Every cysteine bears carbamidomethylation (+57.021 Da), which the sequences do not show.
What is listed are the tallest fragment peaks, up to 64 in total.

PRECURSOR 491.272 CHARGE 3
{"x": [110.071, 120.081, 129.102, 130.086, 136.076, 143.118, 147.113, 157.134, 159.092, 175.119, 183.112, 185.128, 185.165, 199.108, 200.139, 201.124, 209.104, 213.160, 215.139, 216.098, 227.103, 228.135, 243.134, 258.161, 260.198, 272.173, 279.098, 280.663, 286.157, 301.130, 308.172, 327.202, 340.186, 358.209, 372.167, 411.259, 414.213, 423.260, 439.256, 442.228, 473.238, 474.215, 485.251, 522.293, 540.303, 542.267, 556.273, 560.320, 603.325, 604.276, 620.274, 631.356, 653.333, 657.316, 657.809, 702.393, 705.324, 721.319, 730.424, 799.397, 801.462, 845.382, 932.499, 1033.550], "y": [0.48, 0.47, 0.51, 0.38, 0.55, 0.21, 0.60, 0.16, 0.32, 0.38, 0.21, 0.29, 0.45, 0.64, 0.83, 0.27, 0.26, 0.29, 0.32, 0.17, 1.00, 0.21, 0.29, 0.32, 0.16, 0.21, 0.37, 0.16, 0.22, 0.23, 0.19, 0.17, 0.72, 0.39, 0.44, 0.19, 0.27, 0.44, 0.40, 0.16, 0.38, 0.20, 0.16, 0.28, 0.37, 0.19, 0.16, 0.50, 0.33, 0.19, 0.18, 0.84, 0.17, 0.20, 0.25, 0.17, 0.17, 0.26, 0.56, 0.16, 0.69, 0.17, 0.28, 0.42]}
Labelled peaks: 147.113 y(1) +K; 260.198 y(2) +L; 423.260 y(3) +Y; 560.320 y(4) +H; 280.663 y(4)^2+; 631.356 y(5) +A; 730.424 y(6) +V; 801.462 y(7) +A; 932.499 y(8) +M; 1033.550 y(9) +T; 227.103 b(2) +PE; 340.186 b(3) +L; 439.256 b(4) +V; 540.303 b(5) +T; 129.102 y(1)-H2O; 130.086 y(1)-NH3; 522.293 b(5)-H2O; 653.333 b(6)-H2O; 199.108 a(2); 411.259 a(4); 183.112 internal VT-H2O; 185.165 internal LV-CO; 201.124 internal VT; 209.104 internal AH; 213.160 internal LV; 215.139 internal EL-CO; 243.134 internal EL; 301.130 internal HY; 308.172 internal VAH; 372.167 internal AHY; 414.213 internal HYL; 485.251 internal AHYL; 110.071 immonium H; 136.076 immonium Y
ID: PELVTMAVAHYLK
Confidence: 99%
Could also be: nothing close
PTMs: none
Intensity explained: 63%
Cleavages seen: 11 of 12
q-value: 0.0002
Taxon: Dehalobacter restrictus
Measured neutral mass: 1470.794 Da

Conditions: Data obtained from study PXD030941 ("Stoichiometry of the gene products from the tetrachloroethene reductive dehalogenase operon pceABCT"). Species: Dehalobacter restrictus. Peptides were produced with trypsin as the protease. Instrument: Orbitrap Exploris 480 (fragmentation by HCD).